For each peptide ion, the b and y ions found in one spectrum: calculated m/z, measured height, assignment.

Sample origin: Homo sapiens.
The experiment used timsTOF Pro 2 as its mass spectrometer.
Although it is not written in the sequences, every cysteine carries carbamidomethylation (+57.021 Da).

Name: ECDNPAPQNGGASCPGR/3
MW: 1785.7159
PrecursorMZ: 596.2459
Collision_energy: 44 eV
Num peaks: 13
329.19 82 y3+
519.15 65 b4+
550.75 100 y11++
576.26 27 y5+
616.20 38 b5+
647.29 56 y6+
687.24 65 b6+
704.31 50 y7+
761.34 69 y8+
784.29 36 b7+
875.38 51 y9+
1003.44 58 y10+
1100.49 78 y11+

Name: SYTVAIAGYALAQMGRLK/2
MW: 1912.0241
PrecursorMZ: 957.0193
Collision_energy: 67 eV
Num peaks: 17
251.10 63 b2+
352.15 96 b3+
473.32 47 y4+
522.26 41 b5+
604.36 80 y5+
635.34 100 b6+
732.42 63 y6+
803.46 75 y7+
916.54 41 y8+
987.58 62 y9+
1150.64 39 y10+
1207.66 48 y11+
1278.70 43 y12+
1391.78 80 y13+
1462.82 39 y14+
1561.89 54 y15+
1662.94 9 y16+

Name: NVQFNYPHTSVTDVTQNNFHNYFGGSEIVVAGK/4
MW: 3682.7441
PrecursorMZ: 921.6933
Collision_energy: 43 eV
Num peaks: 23
342.18 78 b3+
401.74 89 y8++
473.31 40 y5+
489.25 18 b4+
586.39 47 y6+
603.29 32 b5+
739.38 42 y14++
752.35 49 b13++
801.88 84 b14++
802.47 73 y8+
859.49 39 y9+
916.51 53 y10+
973.46 62 b17++
990.98 44 y18++
1041.51 63 y19++
1063.58 17 y11+
1091.04 100 y20++
1148.55 15 y21++
1199.08 34 y22++
1226.64 39 y12+
1340.68 19 y13+
1459.71 61 y27++
1485.17 36 b26++